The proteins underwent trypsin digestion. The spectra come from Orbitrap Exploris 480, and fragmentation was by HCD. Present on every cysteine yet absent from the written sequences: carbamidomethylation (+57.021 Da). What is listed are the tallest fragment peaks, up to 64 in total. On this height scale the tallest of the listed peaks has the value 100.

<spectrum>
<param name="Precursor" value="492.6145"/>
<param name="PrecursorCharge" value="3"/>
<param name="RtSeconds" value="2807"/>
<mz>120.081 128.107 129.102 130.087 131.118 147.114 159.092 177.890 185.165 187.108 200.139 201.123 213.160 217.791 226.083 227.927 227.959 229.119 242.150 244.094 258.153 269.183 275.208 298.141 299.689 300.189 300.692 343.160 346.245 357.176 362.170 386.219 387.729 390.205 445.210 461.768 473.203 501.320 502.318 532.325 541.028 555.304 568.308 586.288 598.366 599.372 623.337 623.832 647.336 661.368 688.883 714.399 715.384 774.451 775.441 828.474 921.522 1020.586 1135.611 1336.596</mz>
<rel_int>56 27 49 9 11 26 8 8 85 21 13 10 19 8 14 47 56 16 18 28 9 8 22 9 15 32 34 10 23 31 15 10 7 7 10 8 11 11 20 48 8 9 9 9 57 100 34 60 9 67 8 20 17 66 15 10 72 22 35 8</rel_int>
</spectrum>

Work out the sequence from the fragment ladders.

From precursor m/z 492.6145 and charge 3+, the neutral mass comes to 1474.822 Da.

Beginning at water plus a proton (19.018), read the y ions from the C-terminus:
y1 147.114: +128.096 = K
y2 275.208: +128.094 = K
y3 346.245: +71.037 = A
y4 532.325: +186.080 = W
y5 661.368: +129.043 = E
y6 774.451: +113.083 = L/I
y7 921.522: +147.071 = F
y8 1020.586: +99.064 = V
y9 1135.611: +115.025 = D
Last y ion to MH+: 340.22 = an open gap

That gives [gap 340.22]DVFLEWAKK; these steps do not settle the rest. Read L as L or I.

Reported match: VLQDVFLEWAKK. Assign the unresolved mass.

The gap of 340.22 is VLQ, calculated 340.211.
Total: 1474.818 Da calculated, 1474.822 Da from the precursor.

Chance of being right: 99%
Interpreted peaks: {"F immonium": 120.081, "y1-H2O": 129.102, "y1-NH3": 130.087, "y1": 147.114, "W immonium": 159.092, "a2": 185.165, "int(AK)": 200.139, "b2": 213.160, "int(LQ)": 242.150, "int(QD)": 244.094, "y4-NH3^2": 258.153, "y2": 275.208, "int(QDV)": 343.160, "y3": 346.245, "int(LQD)": 357.176, "int(DVF)": 362.170, "int(WAK)": 386.219, "y6^2": 387.729, "int(FLE)": 390.205, "y4": 532.325, "y9^2": 568.308, "y10-H2O^2": 623.337, "y10-NH3^2": 623.832, "y5": 661.368, "y11^2": 688.883, "y6": 774.451, "y7": 921.522, "y8": 1020.586, "y9": 1135.611}